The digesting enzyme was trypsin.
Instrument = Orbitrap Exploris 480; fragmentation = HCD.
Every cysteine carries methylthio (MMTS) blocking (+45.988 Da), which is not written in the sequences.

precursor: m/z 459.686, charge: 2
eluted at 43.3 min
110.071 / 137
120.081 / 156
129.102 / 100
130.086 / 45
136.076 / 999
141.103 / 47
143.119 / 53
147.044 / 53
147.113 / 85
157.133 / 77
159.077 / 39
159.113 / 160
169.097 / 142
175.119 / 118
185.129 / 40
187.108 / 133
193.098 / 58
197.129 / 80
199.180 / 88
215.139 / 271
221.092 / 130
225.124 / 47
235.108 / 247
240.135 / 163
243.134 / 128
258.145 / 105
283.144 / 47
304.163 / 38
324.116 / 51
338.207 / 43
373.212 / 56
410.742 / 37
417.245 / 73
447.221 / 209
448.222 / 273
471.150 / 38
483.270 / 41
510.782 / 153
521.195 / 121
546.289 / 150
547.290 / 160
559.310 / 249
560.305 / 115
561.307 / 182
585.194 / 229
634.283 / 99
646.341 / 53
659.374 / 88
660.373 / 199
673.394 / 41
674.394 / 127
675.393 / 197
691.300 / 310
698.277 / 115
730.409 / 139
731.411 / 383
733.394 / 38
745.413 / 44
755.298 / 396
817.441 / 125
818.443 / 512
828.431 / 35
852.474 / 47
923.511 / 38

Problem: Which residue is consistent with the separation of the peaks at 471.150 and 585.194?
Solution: The distance between the peaks is 114.044, which fits the residue mass of asparagine (N), 114.043.

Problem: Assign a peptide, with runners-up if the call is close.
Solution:
- YGLNM(ox)CR (prob. 0.99)

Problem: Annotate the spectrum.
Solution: 136.076 (immonium Y); 755.298 (y6); 691.300 (y6-CH4SO); 448.222 (b4); 585.194 (y4); 221.092 (b2); 521.195 (y4-CH4SO); 175.119 (y1); 698.277 (y5); 634.283 (y5-CH4SO); 193.098 (a2); 324.116 (y2); 471.150 (y3)

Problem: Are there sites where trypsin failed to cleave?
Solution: There are none.

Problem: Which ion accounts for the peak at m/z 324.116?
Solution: Ion y2 is the peak at m/z 324.116: the last 2 residues (CR), charge 1+.

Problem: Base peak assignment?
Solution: m/z 136.076 = immonium Y; the immonium ion of tyrosine.